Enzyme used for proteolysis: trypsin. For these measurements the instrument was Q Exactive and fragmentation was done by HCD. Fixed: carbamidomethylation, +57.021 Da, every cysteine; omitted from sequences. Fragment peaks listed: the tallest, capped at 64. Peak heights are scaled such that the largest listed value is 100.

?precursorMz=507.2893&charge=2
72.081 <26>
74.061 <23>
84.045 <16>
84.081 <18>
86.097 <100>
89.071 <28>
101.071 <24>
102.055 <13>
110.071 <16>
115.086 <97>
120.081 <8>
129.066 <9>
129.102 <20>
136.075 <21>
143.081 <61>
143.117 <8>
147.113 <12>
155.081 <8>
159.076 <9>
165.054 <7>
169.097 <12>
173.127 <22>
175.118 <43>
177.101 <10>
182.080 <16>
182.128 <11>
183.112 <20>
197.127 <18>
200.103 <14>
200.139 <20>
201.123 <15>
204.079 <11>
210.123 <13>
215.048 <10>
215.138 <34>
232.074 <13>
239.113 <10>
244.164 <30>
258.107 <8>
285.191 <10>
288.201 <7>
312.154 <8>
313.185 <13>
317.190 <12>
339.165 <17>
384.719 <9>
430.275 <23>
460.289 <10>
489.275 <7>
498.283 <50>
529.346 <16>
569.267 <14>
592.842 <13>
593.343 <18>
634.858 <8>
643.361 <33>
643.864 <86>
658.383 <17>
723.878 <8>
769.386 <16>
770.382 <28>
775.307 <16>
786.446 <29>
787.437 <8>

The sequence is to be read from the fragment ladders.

With a charge of 2+, the precursor at m/z 507.2893 amounts to 1012.564 Da as a neutral molecule.

The y series is read from the C-terminus and starts from water plus a proton (19.018):
y1 175.118: +156.100 = R
y3 317.190: +142.072 = tentatively A + A
y4 430.275: +113.085 = L/I
y5 529.346: +99.071 = V
y6 658.383: +129.037 = E
y7 786.446: +128.063 = Q
Remaining mass between the last y ion and MH+: 227.13 = a gap, perhaps A + R, or L/I + N, or Q + V

Putting the steps together: <gap 227.13>QEVL<gap 142.072>R. This is not a full sequence. L is written for L/I.

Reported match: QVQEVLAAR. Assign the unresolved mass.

The gap of 227.13 is QV, calculated 227.127.
The gap of 142.072 is AA, calculated 142.074.
Calculated mass 1012.567 Da; observed 1012.564 Da.

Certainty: 0.99
Peak labels: [(86.10, "immonium L/I"), (498.28, "p-18^2+"), (175.12, "y1"), (786.45, "y7"), (72.08, "immonium V"), (101.07, "a1"), (430.28, "y4"), (200.14, "a2"), (339.17, "b3-17"), (658.38, "y6"), (84.05, "immonium E-18"), (529.35, "y5"), (210.12, "b2-18"), (102.06, "immonium E"), (317.19, "y3"), (384.72, "y7-18^2+")]